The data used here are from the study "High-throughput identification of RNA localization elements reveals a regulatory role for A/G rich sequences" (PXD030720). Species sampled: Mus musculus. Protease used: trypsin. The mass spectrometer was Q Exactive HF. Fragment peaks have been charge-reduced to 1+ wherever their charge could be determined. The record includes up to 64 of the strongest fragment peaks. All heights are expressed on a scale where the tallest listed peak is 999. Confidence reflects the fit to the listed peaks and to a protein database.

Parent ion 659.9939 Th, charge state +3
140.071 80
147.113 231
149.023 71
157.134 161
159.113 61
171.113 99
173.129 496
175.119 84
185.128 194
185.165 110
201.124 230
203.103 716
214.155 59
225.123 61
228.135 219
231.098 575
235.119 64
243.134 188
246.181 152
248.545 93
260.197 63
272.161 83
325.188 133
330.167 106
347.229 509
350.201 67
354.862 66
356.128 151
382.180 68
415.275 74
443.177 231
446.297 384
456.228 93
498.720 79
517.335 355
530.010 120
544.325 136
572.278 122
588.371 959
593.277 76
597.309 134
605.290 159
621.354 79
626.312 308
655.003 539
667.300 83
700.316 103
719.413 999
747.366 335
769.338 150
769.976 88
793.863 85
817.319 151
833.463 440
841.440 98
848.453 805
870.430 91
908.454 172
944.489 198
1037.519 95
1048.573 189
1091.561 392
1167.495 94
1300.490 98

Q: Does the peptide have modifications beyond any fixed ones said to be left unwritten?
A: No modification to report.

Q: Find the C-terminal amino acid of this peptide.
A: K, that is, lysine.

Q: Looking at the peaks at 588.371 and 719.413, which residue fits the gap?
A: The match is methionine (M): gap 131.042, residue mass 131.040.

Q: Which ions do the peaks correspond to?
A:
| m/z | ion |
|---|---|
| 147.113 | y1 |
| 246.181 | y2 |
| 347.229 | y3 |
| 446.297 | y4 |
| 517.335 | y5 |
| 588.371 | y6 |
| 719.413 | y7 |
| 848.453 | y8 |
| 1048.573 | y10 |
| 626.312 | y18+++ |
| 231.098 | b2 |
| 817.319 | b8 |
| 203.103 | a2 |
| 171.113 | int. GI |
| 173.129 | int. IS-CO |
| 201.124 | int. IS |
| 225.123 | int. LE-H2O |
| 243.134 | int. LE |
| 272.161 | int. AVT |
| 330.167 | int. SLE |
| 443.177 | int. PTED |

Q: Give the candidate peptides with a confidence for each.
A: TEPTEDSGISLEMAAVTVK (confidence 0.99)